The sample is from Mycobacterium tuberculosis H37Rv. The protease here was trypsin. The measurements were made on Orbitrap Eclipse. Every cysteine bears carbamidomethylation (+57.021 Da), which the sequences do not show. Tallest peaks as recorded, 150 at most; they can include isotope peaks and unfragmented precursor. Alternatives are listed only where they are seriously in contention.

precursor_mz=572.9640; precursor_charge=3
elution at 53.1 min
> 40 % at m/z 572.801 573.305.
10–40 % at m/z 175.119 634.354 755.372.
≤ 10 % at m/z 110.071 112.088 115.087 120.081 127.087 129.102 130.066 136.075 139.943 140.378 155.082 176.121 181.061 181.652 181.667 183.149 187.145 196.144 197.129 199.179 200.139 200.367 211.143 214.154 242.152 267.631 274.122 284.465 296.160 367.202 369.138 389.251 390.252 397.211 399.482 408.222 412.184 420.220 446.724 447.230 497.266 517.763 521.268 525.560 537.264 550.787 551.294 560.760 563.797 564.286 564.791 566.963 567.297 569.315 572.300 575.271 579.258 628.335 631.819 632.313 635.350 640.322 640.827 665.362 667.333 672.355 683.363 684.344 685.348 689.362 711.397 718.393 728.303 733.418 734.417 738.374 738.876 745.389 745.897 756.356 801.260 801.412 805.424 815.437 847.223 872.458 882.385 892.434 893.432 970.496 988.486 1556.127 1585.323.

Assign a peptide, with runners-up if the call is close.
QIAAALDAAHAN(+0.98)GVTHR - 99%

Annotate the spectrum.
175.119 = y1+, 755.372 = y7+, 569.315 = y5+, 667.333 = y13++, 738.374 = y15++, 567.297 = parent-H2O+++ iso1, 684.344 = y6+, 566.963 = parent-H2O+++, 631.819 = y12++, 110.071 = imm H, 892.434 = y8+, 446.724 = y8++, 214.154 = a2+, 893.432 = y8+ iso1, 296.160 = b3-NH3+, 575.271 = y11++, 551.294 = y5-H2O+, 665.362 = b7-H2O+, 738.876 = y15++ iso1, 447.230 = y8++ iso1, 683.363 = b7+, 517.763 = y10++, 685.348 = y6+ iso1, 367.202 = b4-NH3+, 242.152 = b2+, 176.121 = y1+ iso1, 112.088 = imm R-NH3

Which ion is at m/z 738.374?
That's y15++ at m/z 738.374, in other words the last 15 residues (AAALDAAHANGVTHR), charge 2+.